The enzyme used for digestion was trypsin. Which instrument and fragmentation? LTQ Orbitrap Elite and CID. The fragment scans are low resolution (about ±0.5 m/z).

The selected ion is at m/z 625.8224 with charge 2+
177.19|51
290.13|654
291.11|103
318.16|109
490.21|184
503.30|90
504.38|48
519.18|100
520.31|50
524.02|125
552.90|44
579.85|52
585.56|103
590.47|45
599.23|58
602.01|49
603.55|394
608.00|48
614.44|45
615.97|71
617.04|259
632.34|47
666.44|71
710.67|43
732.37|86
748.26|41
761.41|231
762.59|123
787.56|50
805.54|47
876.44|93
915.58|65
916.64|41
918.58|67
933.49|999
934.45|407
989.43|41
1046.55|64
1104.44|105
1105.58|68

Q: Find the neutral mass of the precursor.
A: 1249.630 Da, i.e. (m/z − 1.00728) × 2.

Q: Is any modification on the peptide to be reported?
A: Yes, the following: carbamidomethylation on the N-terminus.

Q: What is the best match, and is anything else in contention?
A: [+57.0215]-FLGDEETVRK
Certainty: 85%

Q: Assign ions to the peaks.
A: 177.19: a1 | 290.13: a2 | 318.16: b2 | 490.21: b4 | 503.30: y4 | 524.02: y9^2 | 552.90: b9^2 | 614.44: y5-H2O | 617.04: precursor-H2O^2 | 632.34: y5 | 748.26: b6 | 761.41: y6 | 762.59: y6 M+1 | 876.44: y7 | 915.58: y8-H2O | 916.64: y8-H2O M+1 | 933.49: y8 | 934.45: y8 M+1 | 1046.55: y9 | 1104.44: b9 | 1105.58: b9 M+1

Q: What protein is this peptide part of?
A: Phosphoglycerate mutase 2 (Pgam2, O70250), residues 232 to 241; number of other genes with the same peptide: 1.